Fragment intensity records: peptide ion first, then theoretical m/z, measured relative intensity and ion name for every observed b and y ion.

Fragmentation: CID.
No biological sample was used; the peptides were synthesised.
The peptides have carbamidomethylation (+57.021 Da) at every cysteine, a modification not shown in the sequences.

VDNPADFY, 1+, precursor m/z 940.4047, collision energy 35
-----
329.146	10 b(3)+
497.235	40 b(5)+
612.262	589 b(6)+
726.309	90 y(6)+
759.331	999 b(7)+
-----

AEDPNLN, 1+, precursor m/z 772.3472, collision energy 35
-----
457.241	280 y(4)+
527.210	20 b(5)+
572.267	150 y(5)+
640.294	999 b(6)+
-----

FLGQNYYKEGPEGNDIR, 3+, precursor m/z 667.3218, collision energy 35
-----
259.140	10 y(4)++
261.160	40 b(2)+
288.203	410 y(2)+
318.181	30 b(3)+
352.172	20 y(6)++
400.698	330 y(7)++
403.230	40 y(3)+
429.209	440 y(8)++
493.731	190 y(9)++
507.756	90 b(8)++
517.273	100 y(4)+
560.283	20 b(5)+
572.277	290 b(9)++
574.294	300 y(5)+
600.788	270 b(10)++
639.310	230 y(11)++
649.314	450 b(11)++
703.337	90 y(6)+
713.836	160 b(12)++
720.841	50 y(12)++
723.346	40 b(6)+
742.346	140 b(13)++
777.863	60 y(13)++
799.368	80 b(14)++
800.390	450 y(7)+
841.892	40 y(14)++
857.411	999 y(8)+
870.403	50 y(15)++
886.409	110 b(7)+
913.423	110 b(16)++
926.945	20 y(16)++
986.454	200 y(9)+
1014.504	60 b(8)+
1143.547	120 b(9)+
1200.568	70 b(10)+
-----

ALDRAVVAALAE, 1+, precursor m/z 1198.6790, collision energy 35
-----
456.257	40 b(4)+
527.294	20 b(5)+
626.362	30 b(6)+
725.430	40 b(7)+
796.468	50 b(8)+
867.505	80 b(9)+
899.531	999 y(9)+
980.589	160 b(10)+
1014.558	60 y(10)+
1051.626	300 b(11)+
1127.642	10 y(11)+
-----

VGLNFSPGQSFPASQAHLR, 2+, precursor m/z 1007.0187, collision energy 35
-----
557.294	20 y(10)++
618.325	20 b(6)+
698.360	30 y(13)++
715.377	999 b(7)+
815.410	60 y(15)++
1113.580	20 y(10)+
1298.660	80 y(12)+
-----